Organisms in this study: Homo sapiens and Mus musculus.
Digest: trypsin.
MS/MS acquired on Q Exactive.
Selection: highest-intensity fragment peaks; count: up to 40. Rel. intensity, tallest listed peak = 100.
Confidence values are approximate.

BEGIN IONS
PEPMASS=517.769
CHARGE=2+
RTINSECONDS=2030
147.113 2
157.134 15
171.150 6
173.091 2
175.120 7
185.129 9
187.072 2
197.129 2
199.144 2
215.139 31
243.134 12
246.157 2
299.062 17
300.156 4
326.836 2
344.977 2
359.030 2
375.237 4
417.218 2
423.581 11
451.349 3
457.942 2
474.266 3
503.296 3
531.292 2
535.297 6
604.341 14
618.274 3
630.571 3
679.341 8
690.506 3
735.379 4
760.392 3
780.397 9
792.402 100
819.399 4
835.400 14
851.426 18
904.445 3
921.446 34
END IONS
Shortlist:
1) IEGMTQSLR, secure, 99%
Modified residues: none
Calculated monoisotopic mass: 1033.5226 Da
Explained intensity: 57%
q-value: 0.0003
From protein: Centromere protein F (CENPF, P49454)
Location: 2373-2381
Stretches of unproven order: S7-L8
Labelled peaks: y1 at 175.120 | internal EG at 187.072 | a2 at 215.139 | b2 at 243.134 | b3 at 300.156 | y3 at 375.237 | y4 at 503.296 | y5 at 604.341 | y6 at 735.379 | y7 at 792.402 | y8 at 921.446